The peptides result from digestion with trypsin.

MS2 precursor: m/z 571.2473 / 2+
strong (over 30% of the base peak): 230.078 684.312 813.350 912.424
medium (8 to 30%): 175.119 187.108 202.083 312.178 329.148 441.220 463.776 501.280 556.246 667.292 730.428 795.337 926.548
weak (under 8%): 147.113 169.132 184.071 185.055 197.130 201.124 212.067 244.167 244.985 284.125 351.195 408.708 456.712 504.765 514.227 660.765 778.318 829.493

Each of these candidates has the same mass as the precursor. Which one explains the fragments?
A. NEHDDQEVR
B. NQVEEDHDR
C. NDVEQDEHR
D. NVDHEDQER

C (NDVEQDEHR).

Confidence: near certain, 99%
Fragment ions: 813.350 y6, 230.078 b2, 684.312 y5, 912.424 y7, 312.178 y2, 556.246 y4, 329.148 b3, 175.119 y1, 795.337 y6-H2O, 202.083 a2, 441.220 y3, 456.712 y7²⁺, 514.227 y8²⁺, 212.067 b2-H2O